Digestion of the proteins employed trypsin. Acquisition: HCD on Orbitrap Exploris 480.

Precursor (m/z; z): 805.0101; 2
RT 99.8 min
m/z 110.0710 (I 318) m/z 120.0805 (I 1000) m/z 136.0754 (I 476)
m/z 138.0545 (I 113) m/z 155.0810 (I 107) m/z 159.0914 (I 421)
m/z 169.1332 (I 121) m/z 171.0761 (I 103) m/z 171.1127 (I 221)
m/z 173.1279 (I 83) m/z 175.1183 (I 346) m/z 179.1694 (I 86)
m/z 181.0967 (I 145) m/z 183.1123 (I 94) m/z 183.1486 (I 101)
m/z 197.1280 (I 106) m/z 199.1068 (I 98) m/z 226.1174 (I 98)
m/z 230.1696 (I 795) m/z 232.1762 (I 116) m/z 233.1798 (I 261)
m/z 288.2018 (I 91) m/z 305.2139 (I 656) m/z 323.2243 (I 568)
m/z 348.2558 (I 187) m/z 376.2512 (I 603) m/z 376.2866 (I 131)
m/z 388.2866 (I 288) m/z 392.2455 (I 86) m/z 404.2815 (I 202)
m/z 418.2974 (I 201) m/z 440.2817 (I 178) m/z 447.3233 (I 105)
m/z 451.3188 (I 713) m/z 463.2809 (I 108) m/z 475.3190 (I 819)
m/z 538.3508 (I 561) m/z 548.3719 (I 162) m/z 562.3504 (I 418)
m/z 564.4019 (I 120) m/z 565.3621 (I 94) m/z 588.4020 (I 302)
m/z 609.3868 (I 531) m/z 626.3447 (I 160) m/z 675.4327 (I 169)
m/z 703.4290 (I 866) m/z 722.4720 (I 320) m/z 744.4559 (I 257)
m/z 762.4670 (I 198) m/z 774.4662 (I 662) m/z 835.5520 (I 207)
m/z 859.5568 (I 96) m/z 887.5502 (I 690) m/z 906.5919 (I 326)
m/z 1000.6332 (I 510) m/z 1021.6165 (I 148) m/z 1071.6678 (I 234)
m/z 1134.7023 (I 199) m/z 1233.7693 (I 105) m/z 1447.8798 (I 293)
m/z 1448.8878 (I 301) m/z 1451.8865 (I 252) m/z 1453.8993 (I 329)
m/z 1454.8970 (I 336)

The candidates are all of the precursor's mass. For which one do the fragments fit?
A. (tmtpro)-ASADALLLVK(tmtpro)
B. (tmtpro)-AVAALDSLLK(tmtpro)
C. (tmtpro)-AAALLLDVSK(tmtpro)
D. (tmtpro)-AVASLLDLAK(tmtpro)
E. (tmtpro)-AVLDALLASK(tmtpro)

E ((tmtpro)-AVLDALLASK(tmtpro)).

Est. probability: 99%
Peak labels: y(1) +K(tmtpro) = 451.3188, y(2) +S = 538.3508, y(3) +A = 609.3868, y(4) +L = 722.4720, y(5) +L = 835.5520, y(6) +A = 906.5919, y(7) +D = 1021.6165, y(8) +L = 1134.7023, y(9) +V = 1233.7693, b(1) +(tmtpro)-A = 376.2512, b(2) +V = 475.3190, b(3) +L = 588.4020, b(4) +D = 703.4290, b(5) +A = 774.4662, b(6) +L = 887.5502, b(7) +L = 1000.6332, b(8) +A = 1071.6678, a(1) = 348.2558, a(2) = 447.3233, a(4) = 675.4327, a(6) = 859.5568, cleaved tag = 305.2139